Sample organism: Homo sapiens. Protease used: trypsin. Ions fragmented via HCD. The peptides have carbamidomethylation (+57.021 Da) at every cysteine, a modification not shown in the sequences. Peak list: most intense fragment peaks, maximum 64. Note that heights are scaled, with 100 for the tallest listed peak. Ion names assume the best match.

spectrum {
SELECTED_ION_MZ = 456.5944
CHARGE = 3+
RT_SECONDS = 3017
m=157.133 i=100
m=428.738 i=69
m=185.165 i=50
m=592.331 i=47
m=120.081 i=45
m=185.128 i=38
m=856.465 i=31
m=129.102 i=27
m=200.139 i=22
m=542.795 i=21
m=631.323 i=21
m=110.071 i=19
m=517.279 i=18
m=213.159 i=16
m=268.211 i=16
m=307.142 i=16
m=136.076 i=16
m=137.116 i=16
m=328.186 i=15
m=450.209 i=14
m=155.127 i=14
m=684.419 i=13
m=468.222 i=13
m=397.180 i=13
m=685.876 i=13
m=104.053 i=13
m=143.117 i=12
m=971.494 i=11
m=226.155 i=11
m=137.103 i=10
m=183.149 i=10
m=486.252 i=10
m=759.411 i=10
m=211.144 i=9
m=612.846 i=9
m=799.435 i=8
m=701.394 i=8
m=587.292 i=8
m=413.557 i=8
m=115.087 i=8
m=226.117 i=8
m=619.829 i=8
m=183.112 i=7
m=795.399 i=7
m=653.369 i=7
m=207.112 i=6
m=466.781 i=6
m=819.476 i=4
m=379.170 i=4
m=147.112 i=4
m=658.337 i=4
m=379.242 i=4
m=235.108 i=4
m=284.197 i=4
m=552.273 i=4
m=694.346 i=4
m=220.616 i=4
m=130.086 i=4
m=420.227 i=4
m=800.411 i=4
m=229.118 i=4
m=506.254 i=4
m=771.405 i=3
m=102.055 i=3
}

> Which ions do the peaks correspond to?
147.112: y1 +K
307.142: y2 +C
420.227: y3 +L
517.279: y4 +P
631.323: y5 +N
759.411: y6 +K
856.465: y7 +P
428.738: y7++
971.494: y8 +D
486.252: y8++
542.795: y9++ +I
592.331: y10++ +V
185.128: b2 +AI
284.197: b3 +V
129.102: y1-H2O
130.086: y1-NH3
157.133: a2
183.149: int. PL-CO
185.165: int. IV-CO
211.144: int. PL
213.159: int. IV
226.155: int. PK
229.118: int. ID
328.186: int. VID

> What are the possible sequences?
AIVIDPKNPLCK
Confidence in the match: very high
Alternatives: none

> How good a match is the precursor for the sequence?
The m/z calculates to 456.5954, so the error is -2.1 ppm.

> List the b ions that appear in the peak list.
b2 and b3.

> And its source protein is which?
Cell division cycle protein 27 homolog (CDC27, P30260), residues 695 to 706.

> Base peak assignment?
It is a2 at m/z 157.133: the first 2 residues (AI), charge 1+, minus CO.